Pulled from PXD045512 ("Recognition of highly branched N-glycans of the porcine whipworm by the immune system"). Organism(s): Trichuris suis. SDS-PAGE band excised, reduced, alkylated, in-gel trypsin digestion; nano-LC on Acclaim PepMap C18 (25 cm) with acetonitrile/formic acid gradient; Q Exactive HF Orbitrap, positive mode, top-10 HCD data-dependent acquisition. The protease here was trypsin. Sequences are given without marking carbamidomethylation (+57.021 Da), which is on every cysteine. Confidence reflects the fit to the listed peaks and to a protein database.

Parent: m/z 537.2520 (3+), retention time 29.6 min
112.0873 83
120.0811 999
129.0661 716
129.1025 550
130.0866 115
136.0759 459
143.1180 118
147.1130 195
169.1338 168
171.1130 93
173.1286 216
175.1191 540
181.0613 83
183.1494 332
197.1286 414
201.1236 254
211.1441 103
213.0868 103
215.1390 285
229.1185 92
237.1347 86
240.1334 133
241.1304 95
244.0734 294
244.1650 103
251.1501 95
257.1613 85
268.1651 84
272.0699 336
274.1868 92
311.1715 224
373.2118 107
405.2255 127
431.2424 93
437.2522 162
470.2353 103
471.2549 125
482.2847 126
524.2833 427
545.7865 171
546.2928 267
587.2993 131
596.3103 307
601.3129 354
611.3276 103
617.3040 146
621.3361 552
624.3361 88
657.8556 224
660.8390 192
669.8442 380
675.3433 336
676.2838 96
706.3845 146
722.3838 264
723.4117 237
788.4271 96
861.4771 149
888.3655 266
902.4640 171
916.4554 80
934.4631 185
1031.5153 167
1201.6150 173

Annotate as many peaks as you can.
120.08 Imm-F | 621.34 y5 | 175.12 y1 | 136.08 Imm-Y | 524.28 y4 | 669.84 y11++ | 272.07 b2 | 596.31 y10++ | 244.07 a2 | 888.37 b7 | 722.38 y6 | 311.17 y5++ | 660.84 y11-H2O++ | 934.46 y8 | 545.79 y9++ | 437.25 y3 | 587.30 y10-H2O++ | 405.23 int(FTR) | 470.24 int(TRPD) | 213.09 int(PD) | 676.28 b5 | 274.19 y2 | 257.16 y2-NH3 | 112.09 Imm-R-NH3 | 916.46 y8-H2O

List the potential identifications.
#1 (-17.03)-QCFTRPDTPSYVR	99%

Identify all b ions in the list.
b2, b5 and b7.

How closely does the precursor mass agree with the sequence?
Compared with the calculated m/z (537.2524), the error amounts to -0.8 ppm.